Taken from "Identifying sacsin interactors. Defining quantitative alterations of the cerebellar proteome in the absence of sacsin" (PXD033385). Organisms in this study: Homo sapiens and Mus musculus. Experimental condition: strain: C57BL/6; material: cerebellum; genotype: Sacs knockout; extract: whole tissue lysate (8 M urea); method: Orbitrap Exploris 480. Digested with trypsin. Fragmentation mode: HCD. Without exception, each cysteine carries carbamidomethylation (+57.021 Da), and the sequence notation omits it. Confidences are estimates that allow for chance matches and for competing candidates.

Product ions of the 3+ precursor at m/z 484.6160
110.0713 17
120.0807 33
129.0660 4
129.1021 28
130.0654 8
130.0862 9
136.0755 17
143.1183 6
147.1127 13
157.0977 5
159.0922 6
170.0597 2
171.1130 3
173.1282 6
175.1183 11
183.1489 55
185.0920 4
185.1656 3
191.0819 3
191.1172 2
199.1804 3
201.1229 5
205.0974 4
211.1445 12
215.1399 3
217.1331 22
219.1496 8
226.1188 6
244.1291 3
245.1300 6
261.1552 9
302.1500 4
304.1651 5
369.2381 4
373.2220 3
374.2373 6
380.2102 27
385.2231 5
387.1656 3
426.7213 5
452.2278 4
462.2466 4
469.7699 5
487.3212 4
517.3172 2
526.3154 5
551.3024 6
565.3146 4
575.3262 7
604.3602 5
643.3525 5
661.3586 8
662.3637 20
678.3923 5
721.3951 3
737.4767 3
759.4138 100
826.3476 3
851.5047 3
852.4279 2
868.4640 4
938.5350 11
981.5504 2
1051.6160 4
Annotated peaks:
y1 147.11
y2 261.16
y3 374.24
y4 487.32
y6 737.48
y6++ 369.24
y7 851.50
y8 938.54
y8++ 469.77
y9 1051.62
y9++ 526.32
y11++ 604.36
b2 245.13
b3 302.15
b8 852.43
b8++ 426.72
y1-H2O 129.10
y1-NH3 130.09
y2-NH3 244.13
y9-H2O++ 517.32
a2 217.13
int. FGV 304.17
int. ISNH 452.23
imm(H) 110.07
imm(F) 120.08
Putative IDs:
1) PFGVISNHLILNK | 0.99
Mods: none | Intensity explained: 36% | Backbone bonds with an ion: 11 of 12 | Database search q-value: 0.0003 | Cleavage: one end was not made by the enzyme | Order taken from the database: P1-F2